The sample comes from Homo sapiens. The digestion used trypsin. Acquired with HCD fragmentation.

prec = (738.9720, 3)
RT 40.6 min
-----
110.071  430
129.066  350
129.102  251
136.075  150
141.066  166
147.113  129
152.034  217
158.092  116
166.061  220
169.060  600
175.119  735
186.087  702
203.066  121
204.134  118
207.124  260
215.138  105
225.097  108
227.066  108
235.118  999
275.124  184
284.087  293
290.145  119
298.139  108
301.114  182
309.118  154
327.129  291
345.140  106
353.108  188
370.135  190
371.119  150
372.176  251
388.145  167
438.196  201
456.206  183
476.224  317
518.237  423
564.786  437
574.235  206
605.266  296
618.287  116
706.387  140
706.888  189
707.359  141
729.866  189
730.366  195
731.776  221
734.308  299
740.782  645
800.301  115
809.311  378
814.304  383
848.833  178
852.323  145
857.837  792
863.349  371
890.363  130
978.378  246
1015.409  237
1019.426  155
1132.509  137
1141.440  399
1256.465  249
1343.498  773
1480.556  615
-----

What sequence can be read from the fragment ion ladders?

The neutral mass of the precursor (m/z 738.9720, 3+) is 2213.894 Da.

Reading from the C-terminal end, the y series starts at water plus a proton (19.018):
y1 175.119: +156.101 = R
y2 290.145: +115.026 = D
y3 476.224: +186.079 = W
y4 605.266: +129.042 = E
y5 734.308: +129.042 = E
y6 863.349: +129.041 = E
y7 978.378: +115.029 = D
y8 1141.440: +163.062 = Y
y9 1256.465: +115.025 = D
y10 1343.498: +87.033 = S
y11 1480.556: +137.058 = H
How far from the last y ion to MH+? 734.35 = an unresolved gap

We read the b series from the N-terminus, starting from a proton (1.007):
b2 186.087: +185.080 = a gap (could be A + N, or G + Q, in either order)
b3 301.114: +115.027 = D
b4 388.145: +87.031 = S

The complement of y 1480.556 lies 347.21 from b 388.145: an unresolved gap

These steps get as far as [185.080]DS[347.21]HSDYDEEEWDR, leaving the gaps open.

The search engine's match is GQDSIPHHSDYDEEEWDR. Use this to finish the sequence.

185.080 = GQ (calculated 185.080)
347.21 = IPH (calculated 347.196)
Whole peptide: calculated 2213.889 Da, measured 2213.894.

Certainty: 99%
Peak annotations: 175.12 y1 | 290.15 y2 | 476.22 y3 | 605.27 y4 | 734.31 y5 | 863.35 y6 | 978.38 y7 | 1141.44 y8 | 1256.47 y9 | 1343.50 y10 | 1480.56 y11 | 740.78 y11^2+ | 809.31 y12^2+ | 857.84 y13^2+ | 1015.41 y16^2+ | 186.09 b2 | 301.11 b3 | 388.15 b4 | 731.78 y11-18^2+ | 800.30 y12-18^2+ | 848.83 y13-18^2+ | 169.06 b2-17 | 284.09 b3-17 | 370.14 b4-18 | 371.12 b4-17 | 158.09 a2 | 203.07 DS internal | 207.12 PH-28 internal | 225.10 HS internal | 235.12 PH internal | 275.12 HH internal | 372.18 PHH internal | 574.24 PHHSD internal | 110.07 H immonium | 136.08 Y immonium